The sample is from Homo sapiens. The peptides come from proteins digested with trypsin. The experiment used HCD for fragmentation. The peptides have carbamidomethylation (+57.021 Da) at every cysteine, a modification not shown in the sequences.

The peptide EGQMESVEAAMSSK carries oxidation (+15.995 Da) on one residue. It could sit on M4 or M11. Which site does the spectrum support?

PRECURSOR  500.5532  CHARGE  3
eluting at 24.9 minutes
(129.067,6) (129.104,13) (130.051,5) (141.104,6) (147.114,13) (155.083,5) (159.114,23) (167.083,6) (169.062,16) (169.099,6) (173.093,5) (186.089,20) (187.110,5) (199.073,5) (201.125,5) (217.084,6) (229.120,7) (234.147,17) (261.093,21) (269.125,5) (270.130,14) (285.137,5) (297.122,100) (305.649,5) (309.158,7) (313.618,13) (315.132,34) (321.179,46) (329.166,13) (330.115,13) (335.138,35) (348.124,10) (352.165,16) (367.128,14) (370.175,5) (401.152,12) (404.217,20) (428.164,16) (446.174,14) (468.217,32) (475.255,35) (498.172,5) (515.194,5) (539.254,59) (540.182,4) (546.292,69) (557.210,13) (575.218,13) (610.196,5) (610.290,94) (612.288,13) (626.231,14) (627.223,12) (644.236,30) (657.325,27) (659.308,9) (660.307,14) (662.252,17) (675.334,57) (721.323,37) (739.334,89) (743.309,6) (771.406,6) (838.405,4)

EGQMESVEAAM(+15.99)SSK, modified at M11. The modification must be on M11, not on M4, to fit y5 at 539.254, y6 at 610.290 and y7 at 739.334.

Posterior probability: 99%
Identified fragments:
129.104: y1-H2O
147.114: y1
159.114: int SV-CO
169.062: b2-H2O
169.099: int SV-H2O
186.089: int GQ
187.110: int SV
199.073: int ES-H2O
201.125: int VE-CO
217.084: int ES
229.120: int VE
234.147: y2
261.093: int ME
270.130: y5^2
297.122: b3-H2O
305.649: y6^2
315.132: b3
321.179: y3
330.115: int MES-H2O
348.124: int MES
370.175: y7^2
404.217: y4-CH4SO
428.164: b4-H2O
446.174: b4
468.217: y4
475.255: y5-CH4SO
539.254: y5
546.292: y6-CH4SO
557.210: b5-H2O
575.218: b5
610.290: y6
644.236: b6-H2O
662.252: b6
675.334: y7-CH4SO
721.323: y7-H2O
739.334: y7
743.309: b7-H2O
838.405: y8